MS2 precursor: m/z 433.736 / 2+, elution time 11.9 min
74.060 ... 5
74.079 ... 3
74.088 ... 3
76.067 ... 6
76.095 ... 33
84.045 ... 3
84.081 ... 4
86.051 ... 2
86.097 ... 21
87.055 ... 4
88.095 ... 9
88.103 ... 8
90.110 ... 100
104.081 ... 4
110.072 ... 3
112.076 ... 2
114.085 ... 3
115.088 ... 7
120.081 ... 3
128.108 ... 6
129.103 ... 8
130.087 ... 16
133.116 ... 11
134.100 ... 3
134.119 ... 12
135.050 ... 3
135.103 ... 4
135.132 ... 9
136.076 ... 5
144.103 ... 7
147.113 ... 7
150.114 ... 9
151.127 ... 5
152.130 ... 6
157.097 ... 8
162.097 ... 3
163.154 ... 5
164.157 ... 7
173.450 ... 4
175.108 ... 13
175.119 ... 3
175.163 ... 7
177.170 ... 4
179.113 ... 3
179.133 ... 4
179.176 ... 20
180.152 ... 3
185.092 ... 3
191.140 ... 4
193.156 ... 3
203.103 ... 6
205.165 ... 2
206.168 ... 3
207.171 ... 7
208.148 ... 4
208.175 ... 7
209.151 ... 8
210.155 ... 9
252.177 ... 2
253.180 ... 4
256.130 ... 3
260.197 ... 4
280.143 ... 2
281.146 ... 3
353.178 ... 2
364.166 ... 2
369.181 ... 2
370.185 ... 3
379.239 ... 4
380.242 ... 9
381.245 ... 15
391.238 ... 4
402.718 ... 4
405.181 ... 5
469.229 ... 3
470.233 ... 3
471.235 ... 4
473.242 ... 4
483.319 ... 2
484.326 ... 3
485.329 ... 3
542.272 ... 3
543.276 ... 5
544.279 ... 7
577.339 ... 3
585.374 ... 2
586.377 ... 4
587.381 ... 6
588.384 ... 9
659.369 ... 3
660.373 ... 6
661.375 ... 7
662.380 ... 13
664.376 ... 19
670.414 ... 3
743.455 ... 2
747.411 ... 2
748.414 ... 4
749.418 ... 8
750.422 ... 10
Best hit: TTSSVMIK, probability 0.98
PTMs: none | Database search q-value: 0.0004 | Measured neutral mass: 865.457 Da | Order not shown by the fragments: S4-V5
Peak identities: 74.060 -> a1+ | 84.081 -> immonium K-NH3 | 86.097 -> immonium L/I | 129.103 -> y1-H2O+ | 130.087 -> y1-NH3+ | 147.113 -> y1+ | 175.108 -> a2+ | 185.092 -> b2-H2O+ | 203.103 -> b2+ | 260.197 -> y2+ | 391.238 -> y3+ | 577.339 -> y5+ | 664.376 -> y6+ | 747.411 -> y7-H2O+

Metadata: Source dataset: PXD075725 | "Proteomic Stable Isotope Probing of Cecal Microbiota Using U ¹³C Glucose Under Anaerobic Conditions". Protein cleavage by trypsin. Mass spectrometer Orbitrap Fusion Lumos, fragmentation HCD.